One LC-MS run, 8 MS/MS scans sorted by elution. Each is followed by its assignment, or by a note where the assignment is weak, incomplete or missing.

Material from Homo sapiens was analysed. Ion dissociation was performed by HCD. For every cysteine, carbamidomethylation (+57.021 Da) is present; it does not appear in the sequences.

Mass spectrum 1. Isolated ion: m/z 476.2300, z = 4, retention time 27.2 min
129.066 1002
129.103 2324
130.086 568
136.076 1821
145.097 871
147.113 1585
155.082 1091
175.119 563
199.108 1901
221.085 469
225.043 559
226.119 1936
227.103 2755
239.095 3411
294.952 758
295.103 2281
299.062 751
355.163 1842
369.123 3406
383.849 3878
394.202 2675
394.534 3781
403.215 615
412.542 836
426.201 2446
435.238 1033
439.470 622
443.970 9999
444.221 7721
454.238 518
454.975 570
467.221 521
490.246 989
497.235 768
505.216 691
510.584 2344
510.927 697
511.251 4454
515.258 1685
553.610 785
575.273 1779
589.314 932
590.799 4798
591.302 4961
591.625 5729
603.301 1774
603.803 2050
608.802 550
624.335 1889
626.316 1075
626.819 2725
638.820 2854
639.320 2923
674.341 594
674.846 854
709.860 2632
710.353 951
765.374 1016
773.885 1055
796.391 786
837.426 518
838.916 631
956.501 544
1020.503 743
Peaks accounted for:
ion	m/z
b2	129.07
y1-18	129.10
y1-17	130.09
immonium Y	136.08
y1	147.11
y3^2	199.11
b3	226.12
b4	355.16
y4	454.24
y9^2	467.22
y5	511.25
y12^2	603.30
y12^2 13C	603.80
y6	624.34
y13^2	638.82
y13^2 13C	639.32
y14^2	674.34
y14^2 13C	674.85
y15^2	709.86
y16-18^2	765.37
y8	796.39
Rank 1: GAPEQ(+0.98)AAAGKSHGDLGGSYK
Confidence: moderate, 65%
Runners-up: GAPEQAAAGKSHGDLGGSYK selected as M+1 (very weak, 35%)
The 1 Da shift has two readings: isotope or deamidation.
Protein match: Beta-crystallin B3 (CRYBB3, P26998)
Organism: Homo sapiens

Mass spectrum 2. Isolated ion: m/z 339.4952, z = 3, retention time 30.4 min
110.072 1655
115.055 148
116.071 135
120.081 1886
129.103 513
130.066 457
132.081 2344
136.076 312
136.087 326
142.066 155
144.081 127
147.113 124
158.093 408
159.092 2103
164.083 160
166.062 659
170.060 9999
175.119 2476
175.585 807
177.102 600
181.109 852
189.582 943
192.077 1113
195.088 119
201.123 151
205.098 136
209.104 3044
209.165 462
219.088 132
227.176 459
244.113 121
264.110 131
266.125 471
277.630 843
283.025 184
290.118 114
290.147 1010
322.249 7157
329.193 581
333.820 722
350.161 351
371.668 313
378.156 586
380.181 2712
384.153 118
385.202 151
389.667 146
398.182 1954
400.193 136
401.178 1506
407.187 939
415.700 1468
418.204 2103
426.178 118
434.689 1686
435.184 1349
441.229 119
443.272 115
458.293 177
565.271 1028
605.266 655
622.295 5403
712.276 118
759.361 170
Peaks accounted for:
ion	m/z
immonium H	110.07
immonium F	120.08
y1-17	158.09
immonium W	159.09
y1	175.12
int(AHG)	266.13
y2	290.15
prec-17^3	333.82
y6-17^2	371.67
y6^2	380.18
y3-18	400.19
y3-17	401.18
y7-17^2	407.19
y7^2	415.70
y3	418.20
y4	565.27
y5-17	605.27
y5	622.30
y6	759.36
Rank 1: WAHGFQDR
Confidence: very strong, 99%
Precursor mass error: +1.3 ppm
Protein match: Beta-crystallin B3 (CRYBB3, P26998)
Organism: Homo sapiens

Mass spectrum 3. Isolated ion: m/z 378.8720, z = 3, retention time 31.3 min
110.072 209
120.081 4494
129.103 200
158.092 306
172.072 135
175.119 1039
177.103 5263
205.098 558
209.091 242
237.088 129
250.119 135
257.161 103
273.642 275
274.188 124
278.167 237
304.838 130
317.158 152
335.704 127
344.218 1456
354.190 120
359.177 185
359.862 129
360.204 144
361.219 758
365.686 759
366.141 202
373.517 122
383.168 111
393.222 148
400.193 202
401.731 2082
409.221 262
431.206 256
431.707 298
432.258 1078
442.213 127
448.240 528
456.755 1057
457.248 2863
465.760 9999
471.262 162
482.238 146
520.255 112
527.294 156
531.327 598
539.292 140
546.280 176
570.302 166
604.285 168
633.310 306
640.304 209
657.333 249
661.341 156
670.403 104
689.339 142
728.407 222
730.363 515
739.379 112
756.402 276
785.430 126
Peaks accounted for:
ion	m/z
immonium F	120.08
y1-17	158.09
y1	175.12
a2	177.10
b2	205.10
y2-17	257.16
y2	274.19
y6-17^2	335.70
y6^2	344.22
y9^3	359.86
y3	361.22
y7-17^2	393.22
int(QDR)	400.19
y7^2	401.73
y4	432.26
y8-18^2	456.76
y8-17^2	457.25
y8^2	465.76
y5	531.33
y9^2	539.29
b5	604.29
y6-17	670.40
y7-17	785.43
Rank 1: GFQDRVASVR
Confidence: very strong, 99%
Precursor mass error: +0.0 ppm
Protein match: Beta-crystallin B3 (CRYBB3, P26998)
Organism: Homo sapiens

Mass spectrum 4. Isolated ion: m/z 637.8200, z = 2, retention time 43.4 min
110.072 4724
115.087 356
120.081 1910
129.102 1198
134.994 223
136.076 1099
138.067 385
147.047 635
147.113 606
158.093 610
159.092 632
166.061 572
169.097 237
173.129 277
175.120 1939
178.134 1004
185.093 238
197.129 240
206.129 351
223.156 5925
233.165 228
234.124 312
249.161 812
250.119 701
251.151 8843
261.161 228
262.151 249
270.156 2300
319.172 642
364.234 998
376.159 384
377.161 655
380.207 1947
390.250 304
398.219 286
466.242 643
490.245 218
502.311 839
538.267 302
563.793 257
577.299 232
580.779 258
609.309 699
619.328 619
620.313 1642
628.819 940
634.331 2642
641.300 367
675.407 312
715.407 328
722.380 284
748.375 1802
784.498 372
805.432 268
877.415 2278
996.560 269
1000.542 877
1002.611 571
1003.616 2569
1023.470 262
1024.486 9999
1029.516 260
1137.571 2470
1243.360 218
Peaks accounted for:
ion	m/z
immonium H	110.07
immonium F	120.08
y1-17	158.09
int(PA)	169.10
y1	175.12
a2	223.16
int(LF-28)	233.17
b2	251.15
int(LF)	261.16
y3	319.17
b3-18	380.21
b3	398.22
y4	466.24
prec-18^2	628.82
y6	634.33
b5	641.30
y7	748.38
y8	877.42
y9	1024.49
y10	1137.57
Rank 1: HLFENPAFSGR
Confidence: very strong, 99%
Precursor mass error: +4.0 ppm
Protein match: Beta-crystallin B3 (CRYBB3, P26998)
Organism: Homo sapiens

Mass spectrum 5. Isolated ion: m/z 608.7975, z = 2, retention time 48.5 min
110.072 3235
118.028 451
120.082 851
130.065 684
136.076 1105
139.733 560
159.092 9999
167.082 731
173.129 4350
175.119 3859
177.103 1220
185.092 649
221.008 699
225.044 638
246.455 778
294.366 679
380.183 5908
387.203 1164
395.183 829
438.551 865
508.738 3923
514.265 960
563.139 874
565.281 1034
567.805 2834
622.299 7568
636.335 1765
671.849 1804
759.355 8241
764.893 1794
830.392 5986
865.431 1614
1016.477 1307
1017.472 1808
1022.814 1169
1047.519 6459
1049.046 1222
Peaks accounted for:
ion	m/z
immonium H	110.07
immonium F	120.08
immonium W	159.09
a2	173.13
y1	175.12
y6^2	380.18
b3	387.20
int(WAH)	395.18
y8^2	508.74
y4	565.28
y5	622.30
y6	759.36
y7	830.39
y8	1016.48
Rank 1: SLWAHGFQDR
Confidence: very strong, 99%
Precursor mass error: +1.6 ppm
Protein match: Beta-crystallin B3 (CRYBB3, P26998)
Organism: Homo sapiens

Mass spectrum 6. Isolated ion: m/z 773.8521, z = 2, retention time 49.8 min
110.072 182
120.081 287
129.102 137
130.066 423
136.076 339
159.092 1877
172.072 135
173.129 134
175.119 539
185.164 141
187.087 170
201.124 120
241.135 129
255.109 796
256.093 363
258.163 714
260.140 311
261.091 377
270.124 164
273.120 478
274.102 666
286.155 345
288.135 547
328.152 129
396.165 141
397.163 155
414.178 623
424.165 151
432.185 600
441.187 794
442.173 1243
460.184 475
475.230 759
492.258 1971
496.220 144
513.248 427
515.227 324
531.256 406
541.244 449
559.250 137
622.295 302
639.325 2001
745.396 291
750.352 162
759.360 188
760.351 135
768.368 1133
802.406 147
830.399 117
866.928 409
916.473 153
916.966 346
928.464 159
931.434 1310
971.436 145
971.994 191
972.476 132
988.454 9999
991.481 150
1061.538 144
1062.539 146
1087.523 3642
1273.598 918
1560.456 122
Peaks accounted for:
ion	m/z
immonium F	120.08
immonium Y	136.08
immonium W	159.09
y1	175.12
b3-18	256.09
int(WV-28)	258.16
int(TW-28)	260.14
int(TW-18)	270.12
b3	274.10
int(WV)	286.16
int(TW)	288.14
a4	432.19
b4-18	442.17
b4	460.18
y4-17	475.23
y4	492.26
a5	531.26
b5-18	541.24
b5	559.25
y5-17	622.30
y5	639.33
y6-18	750.35
y6	768.37
y7	931.43
y8-17	971.44
y8	988.45
y9	1087.52
y10	1273.60
Rank 1: N(+0.98)GTWVGYEFPGYR
Confidence: very strong, 98%
Precursor mass error: +0.5 ppm
Protein match: Beta-crystallin B3 (CRYBB3, P26998)
Organism: Homo sapiens

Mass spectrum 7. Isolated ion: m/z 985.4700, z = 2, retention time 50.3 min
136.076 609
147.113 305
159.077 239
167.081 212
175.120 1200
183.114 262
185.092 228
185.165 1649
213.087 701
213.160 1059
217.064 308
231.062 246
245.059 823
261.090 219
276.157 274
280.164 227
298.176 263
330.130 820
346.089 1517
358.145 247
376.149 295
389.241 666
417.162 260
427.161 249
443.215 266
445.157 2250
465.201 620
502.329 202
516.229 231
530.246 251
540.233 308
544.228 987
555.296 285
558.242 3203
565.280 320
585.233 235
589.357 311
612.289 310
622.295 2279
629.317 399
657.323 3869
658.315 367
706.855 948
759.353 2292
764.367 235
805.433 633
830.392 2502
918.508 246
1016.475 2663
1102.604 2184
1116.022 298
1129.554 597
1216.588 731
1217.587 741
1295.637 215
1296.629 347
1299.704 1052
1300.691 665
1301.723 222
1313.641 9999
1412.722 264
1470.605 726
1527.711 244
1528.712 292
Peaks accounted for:
ion	m/z
int(PS-18)	167.08
y1	175.12
int(PS)	185.09
a2	185.17
b2	213.16
int(DD)	231.06
int(PSL-18)	280.16
int(PSL)	298.18
int(VDD)	330.13
int(DDD)	346.09
b4	443.22
int(VDDD)	445.16
a5	530.25
b5-18	540.23
int(PSLWA)	555.30
b5	558.24
y4	565.28
y5	622.30
y11^2	657.32
y12^2	706.86
y6	759.35
y13^2	764.37
y7	830.39
y8	1016.48
y9	1129.55
y10	1216.59
y10 13C	1217.59
y11-18	1295.64
y11-17	1296.63
y11	1313.64
y12	1412.72
Rank 1: IVDDDVPSLWAHGFQDR
Confidence: very strong, 99%
Precursor mass error: -3.8 ppm
Protein match: Beta-crystallin B3 (CRYBB3, P26998)
Organism: Homo sapiens

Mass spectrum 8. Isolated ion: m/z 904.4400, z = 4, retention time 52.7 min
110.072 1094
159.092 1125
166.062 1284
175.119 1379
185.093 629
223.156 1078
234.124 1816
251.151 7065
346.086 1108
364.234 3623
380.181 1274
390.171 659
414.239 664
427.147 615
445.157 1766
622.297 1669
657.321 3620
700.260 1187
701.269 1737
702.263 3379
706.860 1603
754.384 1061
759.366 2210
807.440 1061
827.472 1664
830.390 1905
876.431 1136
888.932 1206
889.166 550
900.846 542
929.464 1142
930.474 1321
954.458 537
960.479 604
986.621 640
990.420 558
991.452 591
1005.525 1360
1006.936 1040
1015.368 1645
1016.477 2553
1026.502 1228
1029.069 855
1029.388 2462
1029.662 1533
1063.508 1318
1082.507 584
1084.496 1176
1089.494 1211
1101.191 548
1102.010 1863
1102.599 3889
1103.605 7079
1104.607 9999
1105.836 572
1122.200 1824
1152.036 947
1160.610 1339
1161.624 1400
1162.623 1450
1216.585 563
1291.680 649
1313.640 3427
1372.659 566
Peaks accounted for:
ion	m/z
immonium H	110.07
immonium W	159.09
y1	175.12
a2	223.16
b2	251.15
y6^2	380.18
int(VDDD)	445.16
y5	622.30
y11^2	657.32
y12^2	706.86
y6	759.37
y7	830.39
y8	1016.48
b10-18	1082.51
y10	1216.59
y11	1313.64
Rank 1: HLFENPAFSGRKMEIVDDDVPSLWAHGFQDR selected as M+1
Confidence: weak, 55%
Runners-up: HLFEN(+0.98)PAFSGRKMEIVDDDVPSLWAHGFQDR (very weak, 35%)
The 1 Da shift has two readings: isotope or deamidation.
Protein match: Beta-crystallin B3 (CRYBB3, P26998)
Organism: Homo sapiens